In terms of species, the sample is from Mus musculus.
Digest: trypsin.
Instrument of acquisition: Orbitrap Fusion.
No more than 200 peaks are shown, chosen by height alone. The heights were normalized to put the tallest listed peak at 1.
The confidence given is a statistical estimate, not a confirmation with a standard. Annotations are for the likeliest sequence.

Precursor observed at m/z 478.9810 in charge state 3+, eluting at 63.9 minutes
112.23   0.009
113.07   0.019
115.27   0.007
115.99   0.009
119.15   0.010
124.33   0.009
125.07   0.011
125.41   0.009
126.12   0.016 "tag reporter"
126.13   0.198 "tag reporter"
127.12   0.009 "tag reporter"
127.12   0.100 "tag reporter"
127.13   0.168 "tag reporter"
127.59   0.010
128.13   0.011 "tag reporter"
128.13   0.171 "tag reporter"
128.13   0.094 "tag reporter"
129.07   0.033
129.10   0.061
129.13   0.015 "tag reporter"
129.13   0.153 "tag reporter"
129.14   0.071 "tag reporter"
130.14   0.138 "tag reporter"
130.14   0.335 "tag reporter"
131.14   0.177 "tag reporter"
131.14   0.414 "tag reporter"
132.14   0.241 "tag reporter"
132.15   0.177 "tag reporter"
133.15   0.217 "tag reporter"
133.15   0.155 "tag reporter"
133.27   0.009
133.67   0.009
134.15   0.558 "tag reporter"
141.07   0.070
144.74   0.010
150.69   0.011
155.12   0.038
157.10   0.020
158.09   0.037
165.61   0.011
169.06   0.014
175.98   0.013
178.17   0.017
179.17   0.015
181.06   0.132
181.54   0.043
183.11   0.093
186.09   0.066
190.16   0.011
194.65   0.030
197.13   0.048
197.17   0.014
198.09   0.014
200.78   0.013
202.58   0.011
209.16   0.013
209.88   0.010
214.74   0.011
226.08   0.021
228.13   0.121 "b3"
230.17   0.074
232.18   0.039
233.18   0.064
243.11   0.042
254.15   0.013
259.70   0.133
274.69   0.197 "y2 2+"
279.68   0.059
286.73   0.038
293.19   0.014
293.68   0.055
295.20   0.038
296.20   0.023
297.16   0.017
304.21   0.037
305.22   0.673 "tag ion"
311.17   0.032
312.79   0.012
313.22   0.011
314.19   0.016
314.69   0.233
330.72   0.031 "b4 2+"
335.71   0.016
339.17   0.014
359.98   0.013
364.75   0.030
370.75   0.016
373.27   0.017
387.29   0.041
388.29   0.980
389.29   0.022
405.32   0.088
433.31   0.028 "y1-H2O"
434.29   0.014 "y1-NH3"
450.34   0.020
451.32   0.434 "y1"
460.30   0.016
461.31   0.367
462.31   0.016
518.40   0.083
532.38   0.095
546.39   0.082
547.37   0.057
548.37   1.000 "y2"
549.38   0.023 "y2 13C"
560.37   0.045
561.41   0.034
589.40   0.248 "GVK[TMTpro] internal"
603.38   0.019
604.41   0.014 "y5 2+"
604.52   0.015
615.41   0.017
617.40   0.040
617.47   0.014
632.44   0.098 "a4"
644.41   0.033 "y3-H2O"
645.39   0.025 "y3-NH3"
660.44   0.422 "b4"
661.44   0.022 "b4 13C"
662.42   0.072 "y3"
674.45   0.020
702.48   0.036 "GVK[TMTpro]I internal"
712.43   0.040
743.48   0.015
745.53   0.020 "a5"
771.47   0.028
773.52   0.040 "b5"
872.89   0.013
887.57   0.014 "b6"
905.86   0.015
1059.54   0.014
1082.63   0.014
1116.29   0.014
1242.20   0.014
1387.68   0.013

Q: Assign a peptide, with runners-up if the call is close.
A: {"AGVK[TMTpro]INPK[TMTpro]": "95%"}